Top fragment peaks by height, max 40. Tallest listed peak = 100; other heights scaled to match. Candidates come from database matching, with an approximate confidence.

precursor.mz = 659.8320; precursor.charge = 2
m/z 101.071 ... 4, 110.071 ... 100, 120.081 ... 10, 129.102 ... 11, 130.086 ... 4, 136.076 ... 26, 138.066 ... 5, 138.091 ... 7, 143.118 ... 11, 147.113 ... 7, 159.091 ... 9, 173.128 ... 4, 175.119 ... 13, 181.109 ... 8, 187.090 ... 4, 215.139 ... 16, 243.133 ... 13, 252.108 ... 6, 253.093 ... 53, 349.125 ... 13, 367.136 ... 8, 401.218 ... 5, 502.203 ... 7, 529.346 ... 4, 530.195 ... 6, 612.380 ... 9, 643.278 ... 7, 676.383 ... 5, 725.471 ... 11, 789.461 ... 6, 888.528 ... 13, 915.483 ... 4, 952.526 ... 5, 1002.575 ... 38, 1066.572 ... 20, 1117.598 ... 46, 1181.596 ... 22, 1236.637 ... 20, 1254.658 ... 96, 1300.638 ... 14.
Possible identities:
#1 HDNYLM[Oxidation]QLLR | 99%
Formula: C57H91N17O17S | Monoisotopic mass: 1317.6500 Da | Mass error: -0.4 ppm | Matched intensity: 60% | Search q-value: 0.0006 | Organism: Flavobacterium johnsoniae | Precursor neutral mass: 1317.649 Da
Annotation:
immonium Q	101.071
immonium H	110.071
immonium Y	136.076
y1	175.119
b2	253.093
b3-H2O	349.125
b3	367.136
a4	502.203
y4	529.346
b4	530.195
y5-CH4SO	612.380
b5	643.278
y5	676.383
y6	789.461
y7-CH4SO	888.528
y7	952.526
y8-CH4SO	1002.575
y8	1066.572
y9-CH4SO	1117.598
y9	1181.596

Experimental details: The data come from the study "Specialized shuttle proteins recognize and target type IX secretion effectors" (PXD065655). Species sampled: Flavobacterium johnsoniae. Cleaved with trypsin. Data acquired on Q Exactive Plus. Fragments with a clear isotope pattern were recalculated as singly charged ions.